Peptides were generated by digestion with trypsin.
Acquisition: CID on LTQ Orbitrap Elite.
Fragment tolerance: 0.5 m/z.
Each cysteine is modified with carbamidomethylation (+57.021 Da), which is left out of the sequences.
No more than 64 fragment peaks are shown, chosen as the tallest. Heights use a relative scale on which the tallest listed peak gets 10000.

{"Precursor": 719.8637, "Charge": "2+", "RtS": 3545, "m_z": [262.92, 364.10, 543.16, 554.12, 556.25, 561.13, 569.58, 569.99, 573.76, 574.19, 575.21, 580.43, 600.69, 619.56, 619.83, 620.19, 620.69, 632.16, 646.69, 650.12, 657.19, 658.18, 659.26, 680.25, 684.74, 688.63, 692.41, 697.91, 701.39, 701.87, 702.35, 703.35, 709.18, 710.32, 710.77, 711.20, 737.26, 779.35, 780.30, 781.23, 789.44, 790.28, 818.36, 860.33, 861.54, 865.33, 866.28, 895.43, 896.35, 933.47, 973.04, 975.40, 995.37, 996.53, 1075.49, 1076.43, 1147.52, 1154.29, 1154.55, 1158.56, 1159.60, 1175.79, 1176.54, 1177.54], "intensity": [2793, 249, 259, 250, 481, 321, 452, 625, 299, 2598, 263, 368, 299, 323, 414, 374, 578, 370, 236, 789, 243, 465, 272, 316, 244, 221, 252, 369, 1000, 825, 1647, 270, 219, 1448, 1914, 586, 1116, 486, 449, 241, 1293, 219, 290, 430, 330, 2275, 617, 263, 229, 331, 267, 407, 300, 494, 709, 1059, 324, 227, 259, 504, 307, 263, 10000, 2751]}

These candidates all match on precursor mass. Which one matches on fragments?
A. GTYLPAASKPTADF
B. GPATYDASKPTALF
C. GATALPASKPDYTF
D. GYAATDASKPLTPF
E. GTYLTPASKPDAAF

Answer: D
The matched b and y ions number 1 for A, 1 for B, 1 for C, 14 for D and 0 for E.

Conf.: 99%
Interpreted peaks: 262.92 [y2], 364.10 [y3], 556.25 [y5-H2O], 561.13 [b6-H2O], 574.19 [y5], 575.21 [y5 isotope], 632.16 [b7-H2O], 650.12 [b7], 702.35 [y6], 703.35 [y6 isotope], 710.77 [prec-H2O^2+], 737.26 [b8], 789.44 [y7], 790.28 [y7 isotope], 860.33 [y8], 865.33 [b9], 866.28 [b9 isotope], 975.40 [y9], 1075.49 [b11], 1076.43 [y10], 1147.52 [y11], 1158.56 [b12-H2O], 1176.54 [b12], 1177.54 [b12 isotope]